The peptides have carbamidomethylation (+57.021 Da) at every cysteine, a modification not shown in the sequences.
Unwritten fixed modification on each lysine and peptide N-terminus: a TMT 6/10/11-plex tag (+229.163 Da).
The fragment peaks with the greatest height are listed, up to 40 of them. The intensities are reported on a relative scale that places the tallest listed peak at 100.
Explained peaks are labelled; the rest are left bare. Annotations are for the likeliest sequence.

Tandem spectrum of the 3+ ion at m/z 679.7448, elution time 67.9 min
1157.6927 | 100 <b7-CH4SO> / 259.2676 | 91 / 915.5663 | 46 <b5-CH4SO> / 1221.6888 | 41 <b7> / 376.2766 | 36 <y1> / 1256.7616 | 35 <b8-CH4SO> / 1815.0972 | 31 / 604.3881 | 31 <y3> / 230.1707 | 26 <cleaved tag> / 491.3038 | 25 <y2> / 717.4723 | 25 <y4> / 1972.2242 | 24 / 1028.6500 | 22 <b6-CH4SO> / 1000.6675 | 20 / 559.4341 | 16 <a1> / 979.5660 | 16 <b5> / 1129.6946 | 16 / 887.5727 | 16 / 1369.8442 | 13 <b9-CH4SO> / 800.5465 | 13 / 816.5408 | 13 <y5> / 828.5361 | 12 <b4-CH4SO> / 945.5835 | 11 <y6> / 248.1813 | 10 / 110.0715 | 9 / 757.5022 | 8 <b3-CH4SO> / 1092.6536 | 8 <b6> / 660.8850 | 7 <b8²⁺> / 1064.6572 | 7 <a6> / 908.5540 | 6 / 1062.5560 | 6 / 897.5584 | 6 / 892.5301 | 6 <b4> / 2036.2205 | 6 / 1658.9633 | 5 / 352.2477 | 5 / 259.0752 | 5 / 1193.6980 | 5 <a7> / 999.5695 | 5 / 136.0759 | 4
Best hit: KM[Oxidation]SASIEVLLDK
Posterior probability: 99%
Competing matches: none found
Mods: oxidation on M2
Mass error: -1.7 ppm
Share of listed intensity explained: 65%
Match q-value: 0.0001
Source protein: Sporulation-specific protease YabG (yabG, P37548)
Neutral mass: 2036.213 Da
Residues the ladder does not order: K1-A4

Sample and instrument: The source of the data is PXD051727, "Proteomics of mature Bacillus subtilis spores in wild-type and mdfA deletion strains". The specimen is from Bacillus subtilis PY79. Experimental condition: strain: PY79; material: mature spores; extract: high pH reversed-phase peptide fraction; fraction: 6. Digestion protease: trypsin. Instrument = Orbitrap Fusion.